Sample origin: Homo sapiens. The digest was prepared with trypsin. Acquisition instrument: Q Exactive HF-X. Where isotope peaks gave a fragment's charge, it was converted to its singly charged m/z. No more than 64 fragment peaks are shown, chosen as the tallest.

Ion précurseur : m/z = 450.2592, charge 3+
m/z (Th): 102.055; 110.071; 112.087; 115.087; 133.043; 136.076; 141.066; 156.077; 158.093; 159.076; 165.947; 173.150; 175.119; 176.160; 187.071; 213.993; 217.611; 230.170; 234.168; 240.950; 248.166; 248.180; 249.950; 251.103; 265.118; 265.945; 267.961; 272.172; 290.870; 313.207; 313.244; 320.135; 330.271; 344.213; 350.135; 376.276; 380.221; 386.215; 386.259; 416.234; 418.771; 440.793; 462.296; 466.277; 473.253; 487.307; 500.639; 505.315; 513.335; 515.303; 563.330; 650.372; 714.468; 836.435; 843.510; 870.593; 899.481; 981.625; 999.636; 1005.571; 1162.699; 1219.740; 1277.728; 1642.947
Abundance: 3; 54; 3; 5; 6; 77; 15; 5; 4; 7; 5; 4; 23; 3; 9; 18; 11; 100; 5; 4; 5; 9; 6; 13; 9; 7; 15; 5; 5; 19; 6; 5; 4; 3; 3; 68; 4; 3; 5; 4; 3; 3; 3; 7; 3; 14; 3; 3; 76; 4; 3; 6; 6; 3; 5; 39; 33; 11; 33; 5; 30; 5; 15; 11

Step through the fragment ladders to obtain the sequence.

With m/z 450.2592 and charge 3+, the precursor has a neutral mass of 1347.756 Da.

Starting from water plus a proton (19.018), the y series reads from the C-terminus:
y1 376.276: +357.258 = K(+229.16)
y2 513.335: +137.059 = H
y3 870.593: +357.258 = K(+229.16)
y4 999.636: +129.043 = E
y5 1162.699: +163.063 = Y
y6 1277.728: +115.029 = D
MH+ exceeds the last y ion by 71.04, corresponding to A

b fragments, read from the N-terminus, starting with one proton (1.007):
b? 187.071: +186.064 = perhaps W, or A + D, or E + G (order unknown)
b? 350.135: +163.064 = Y
b? 836.435: +486.300 = perhaps E + K(+229.16) (order unknown)
Difference between MH+ less water and the last b ion: 494.32 = perhaps H + K(+229.16) (order unknown)

The peptide ADYEK[TMT6plex]HK[TMT6plex] is the match, with a theoretical mass of 1347.755 Da.

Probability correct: 99%
Labelled peaks: 376.276 = y1, 513.335 = y2, 870.593 = y3, 999.636 = y4, 1162.699 = y5, 1277.728 = y6, 187.071 = b2, 350.135 = b3, 836.435 = b5, 981.625 = y4-H2O, 159.076 = a2, 487.307 = internal-EK[TMT6plex], 650.372 = internal-YEK[TMT6plex], 102.055 = immonium E, 110.071 = immonium H, 136.076 = immonium Y, 230.170 = intact tag